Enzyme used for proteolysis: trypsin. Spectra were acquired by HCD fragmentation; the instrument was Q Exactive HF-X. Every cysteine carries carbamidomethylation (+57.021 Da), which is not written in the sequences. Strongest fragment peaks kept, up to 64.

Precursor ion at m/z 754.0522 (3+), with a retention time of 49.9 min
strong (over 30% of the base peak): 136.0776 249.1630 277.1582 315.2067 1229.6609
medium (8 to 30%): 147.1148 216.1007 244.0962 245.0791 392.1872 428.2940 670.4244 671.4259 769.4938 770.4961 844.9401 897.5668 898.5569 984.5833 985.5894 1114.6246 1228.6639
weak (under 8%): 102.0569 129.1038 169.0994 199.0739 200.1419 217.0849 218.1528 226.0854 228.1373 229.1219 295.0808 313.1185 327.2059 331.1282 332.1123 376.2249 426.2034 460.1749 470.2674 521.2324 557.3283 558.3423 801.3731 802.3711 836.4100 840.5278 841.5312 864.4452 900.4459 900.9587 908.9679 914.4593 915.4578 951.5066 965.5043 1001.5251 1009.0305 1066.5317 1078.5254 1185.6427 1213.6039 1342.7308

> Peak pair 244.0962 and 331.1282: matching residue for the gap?
For a gap of 87.0320, the match is serine (S), with residue mass 87.0320.

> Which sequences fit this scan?
NESLQNNFQALHNQFVASAK
Certainty: 99%

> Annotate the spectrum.
147.1148 y1 | 218.1528 y2 | 376.2249 y4 | 1001.5251 y9 | 1114.6246 y10 | 1185.6427 y11 | 844.9401 y15++ | 908.9679 y16++ | 965.5043 y17++ | 1009.0305 y18++ | 244.0962 b2 | 331.1282 b3 | 129.1038 y1-H2O | 200.1419 y2-H2O | 900.4459 y16-NH3++ | 226.0854 b2-H2O | 313.1185 b3-H2O | 426.2034 b4-H2O | 216.1007 a2 | 102.0569 imm(E)

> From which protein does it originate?
Glycoside hydrolase family 1 protein (RAK27_07755, A0AAW9JTG2, Carnobacterium maltaromaticum), residues 200 to 219.

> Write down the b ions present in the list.
b2 and b3.